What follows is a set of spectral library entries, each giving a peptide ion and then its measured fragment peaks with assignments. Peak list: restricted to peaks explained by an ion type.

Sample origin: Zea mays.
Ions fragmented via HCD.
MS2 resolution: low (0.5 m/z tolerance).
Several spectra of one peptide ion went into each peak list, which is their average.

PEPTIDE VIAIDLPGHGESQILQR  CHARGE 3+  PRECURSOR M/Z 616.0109
| 157.2 | 17 | (y1-H2O+)
| 175.2 | 13 | (y1+)
| 185.1 | 93 | (a2+)
| 213.2 | 48 | (b2+)
| 284.2 | 20 | (b3+)
| 397.3 | 7 | (b4+)
| 534.5 | 25 | (y9++)
| 562.8 | 8 | (y10++)
| 611.5 | 100 | (y11++)
| 668.0 | 32 | (y12++)
| 725.6 | 18 | (y13++)
| 744.5 | 14 | (y6+)
| 772.6 | 11 | (b15++)
| 781.9 | 11 | (y14++)
| 808.7 | 9 | (y15-H2O++)
| 817.6 | 51 | (y15++)
| 930.6 | 33 | (y8+)
| 931.6 | 10 | (y8+ isotope)
| 1124.6 | 14 | (y10+)
| 1221.7 | 49 | (y11+)
| 1222.7 | 18 | (y11+ isotope)
Estimated confidence: firm, 99%

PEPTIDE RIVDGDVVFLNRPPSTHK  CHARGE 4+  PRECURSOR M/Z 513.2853
| 147.2 | 7 | (y1+)
| 284.2 | 6 | (y2+)
| 369.3 | 5 | (b3+)
| 467.3 | 5 | (b4-NH3+)
| 484.4 | 20 | (b4+)
| 485.4 | 6 | (b4+ isotope)
| 516.6 | 9 | (y9-H2O++)
| 525.6 | 32 | (y9++)
| 541.4 | 6 | (b5+)
| 590.0 | 17 | (y10-H2O++ or b16+++)
| 599.1 | 69 | (y10++)
| 628.4 | 7 | (a6+)
| 638.5 | 5 | (b6-H2O+)
| 639.5 | 9 | (y11-H2O++ or b6-NH3+)
| 648.6 | 28 | (y11++)
| 656.5 | 100 | (b6+)
| 657.4 | 32 | (b6+ isotope)
| 666.5 | 10 | (y6+)
| 755.5 | 53 | (b7+ or y13++)
| 826.6 | 5 | (a8+)
| 854.6 | 12 | (b8+)
| 936.6 | 5 | (y8+)
Estimated confidence: firm, 99%